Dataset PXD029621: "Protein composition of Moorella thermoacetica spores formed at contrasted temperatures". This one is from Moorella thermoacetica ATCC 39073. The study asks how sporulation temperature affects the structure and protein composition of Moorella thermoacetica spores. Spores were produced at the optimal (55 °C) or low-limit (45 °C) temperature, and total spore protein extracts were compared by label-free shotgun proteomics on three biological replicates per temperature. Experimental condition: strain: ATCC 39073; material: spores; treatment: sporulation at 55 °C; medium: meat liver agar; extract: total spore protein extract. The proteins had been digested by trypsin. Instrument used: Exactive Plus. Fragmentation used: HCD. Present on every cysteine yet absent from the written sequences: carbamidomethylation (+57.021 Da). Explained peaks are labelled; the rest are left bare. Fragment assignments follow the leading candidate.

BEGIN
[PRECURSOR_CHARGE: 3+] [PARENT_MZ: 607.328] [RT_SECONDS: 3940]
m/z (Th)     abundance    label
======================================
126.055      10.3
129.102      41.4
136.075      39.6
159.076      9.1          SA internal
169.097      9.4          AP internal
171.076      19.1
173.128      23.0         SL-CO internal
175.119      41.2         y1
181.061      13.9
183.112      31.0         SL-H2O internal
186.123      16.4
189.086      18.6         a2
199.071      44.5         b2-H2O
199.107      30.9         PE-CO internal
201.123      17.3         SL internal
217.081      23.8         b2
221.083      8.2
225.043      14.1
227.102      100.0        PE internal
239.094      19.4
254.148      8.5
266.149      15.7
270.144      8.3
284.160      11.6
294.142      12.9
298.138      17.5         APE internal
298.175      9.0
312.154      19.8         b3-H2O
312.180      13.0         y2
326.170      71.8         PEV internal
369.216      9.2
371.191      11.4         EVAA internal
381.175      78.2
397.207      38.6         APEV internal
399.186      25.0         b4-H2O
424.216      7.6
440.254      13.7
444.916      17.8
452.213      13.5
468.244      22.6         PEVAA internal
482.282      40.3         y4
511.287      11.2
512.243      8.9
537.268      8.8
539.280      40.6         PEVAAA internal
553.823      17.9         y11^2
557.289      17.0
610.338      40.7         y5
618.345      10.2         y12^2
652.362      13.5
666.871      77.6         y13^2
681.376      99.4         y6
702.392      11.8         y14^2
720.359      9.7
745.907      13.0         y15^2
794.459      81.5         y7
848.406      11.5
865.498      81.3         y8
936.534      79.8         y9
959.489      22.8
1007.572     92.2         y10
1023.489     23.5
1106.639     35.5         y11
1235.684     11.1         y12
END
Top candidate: ESLSAPEVAAAIAQGIHR
Confidence: very high
Elemental formula: C78H130N24O26; Theoretical neutral mass: 1818.9588 Da; Bond coverage: 15 of 17; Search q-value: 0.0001; Stretches of unproven order: E1-S2, G15-I16